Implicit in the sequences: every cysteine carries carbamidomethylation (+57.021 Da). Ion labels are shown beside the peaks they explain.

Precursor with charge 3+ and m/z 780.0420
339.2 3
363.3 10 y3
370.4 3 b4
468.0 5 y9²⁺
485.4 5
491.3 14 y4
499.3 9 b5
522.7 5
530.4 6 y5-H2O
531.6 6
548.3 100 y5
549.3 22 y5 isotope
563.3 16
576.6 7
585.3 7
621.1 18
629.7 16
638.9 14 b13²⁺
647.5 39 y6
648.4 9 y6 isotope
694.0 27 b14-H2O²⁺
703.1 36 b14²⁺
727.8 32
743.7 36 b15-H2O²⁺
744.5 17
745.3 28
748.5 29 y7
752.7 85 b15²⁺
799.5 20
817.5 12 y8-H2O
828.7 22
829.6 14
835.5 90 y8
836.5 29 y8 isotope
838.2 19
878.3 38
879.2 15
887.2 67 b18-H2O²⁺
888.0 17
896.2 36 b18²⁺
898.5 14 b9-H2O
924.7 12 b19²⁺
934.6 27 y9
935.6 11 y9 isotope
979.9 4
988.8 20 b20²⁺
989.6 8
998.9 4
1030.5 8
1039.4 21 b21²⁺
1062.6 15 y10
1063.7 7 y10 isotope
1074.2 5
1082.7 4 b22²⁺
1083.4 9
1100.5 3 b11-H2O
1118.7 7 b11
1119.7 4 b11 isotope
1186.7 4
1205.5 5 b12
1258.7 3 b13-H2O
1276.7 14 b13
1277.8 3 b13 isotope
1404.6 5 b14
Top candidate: KGALETDNSN[Deamidated]SSAQVSTVGQTSR 65% / KGALETDN[Deamidated]SNSSAQVSTVGQTSR 15%
Same sequence; the site is what is uncertain.
Protein's organism: Homo sapiens
Precursor neutral mass: 2337.104 Da

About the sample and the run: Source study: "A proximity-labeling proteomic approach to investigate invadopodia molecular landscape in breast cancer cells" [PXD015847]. Species of origin: Homo sapiens. BioID proximity biotinylation was used to map the in-cell neighbours of the invadopodia protein Tks5 in MDA-MB-231 breast cancer cells seeded on gelatin. Biotinylated proteins captured from cells expressing full-length Tks5-BirA*, PX-domain-deleted Tks5-BirA* (short form, not localized to invadopodia) or BirA* alone were compared by label-free quantification, with biological duplicates each injected three times. The sample: strain: MDA-MB-231; material: cells; extract: avidin pulldown of biotinylated proteins. Enzyme: trypsin. MS used: LTQ Orbitrap Velos. Fragment tolerance: 0.5 m/z.